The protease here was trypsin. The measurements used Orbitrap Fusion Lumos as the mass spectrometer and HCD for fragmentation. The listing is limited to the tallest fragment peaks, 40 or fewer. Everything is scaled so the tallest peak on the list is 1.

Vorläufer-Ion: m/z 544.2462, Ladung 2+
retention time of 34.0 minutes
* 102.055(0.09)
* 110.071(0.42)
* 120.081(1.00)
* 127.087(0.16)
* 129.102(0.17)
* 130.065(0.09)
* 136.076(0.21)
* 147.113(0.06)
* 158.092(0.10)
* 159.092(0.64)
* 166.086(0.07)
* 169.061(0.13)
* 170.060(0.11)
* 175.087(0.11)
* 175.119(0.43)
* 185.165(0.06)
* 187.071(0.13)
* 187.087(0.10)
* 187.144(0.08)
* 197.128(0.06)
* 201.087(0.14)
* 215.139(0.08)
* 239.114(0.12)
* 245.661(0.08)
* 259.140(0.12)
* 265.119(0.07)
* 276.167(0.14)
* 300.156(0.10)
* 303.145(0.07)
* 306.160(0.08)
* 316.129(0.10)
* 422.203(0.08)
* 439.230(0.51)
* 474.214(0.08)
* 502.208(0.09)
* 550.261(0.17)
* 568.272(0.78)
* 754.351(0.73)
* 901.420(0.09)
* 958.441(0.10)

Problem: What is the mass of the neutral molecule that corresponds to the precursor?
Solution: 1086.478 Da, found by subtracting 1.00728 from the m/z and multiplying the difference by 2.

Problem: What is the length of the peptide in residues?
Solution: Number of residues: 8.

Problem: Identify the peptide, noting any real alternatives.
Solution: EGFWEYTR
Estimated probability: 99%
Other candidates: none close

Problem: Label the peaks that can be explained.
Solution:
mz,ion
175.119,y1
276.167,y2
439.230,y3
568.272,y4
754.351,y5
901.420,y6
958.441,y7
187.071,b2
158.092,y1-17
259.140,y2-17
422.203,y3-17
550.261,y4-18
169.061,b2-18
316.129,b3-18
502.208,b4-18
102.055,a1
265.119,internal YT
120.081,imm. F
136.076,imm. Y
159.092,imm. W

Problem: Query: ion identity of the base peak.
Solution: The annotation at m/z 120.081 is imm. F, which stands for the immonium ion of phenylalanine.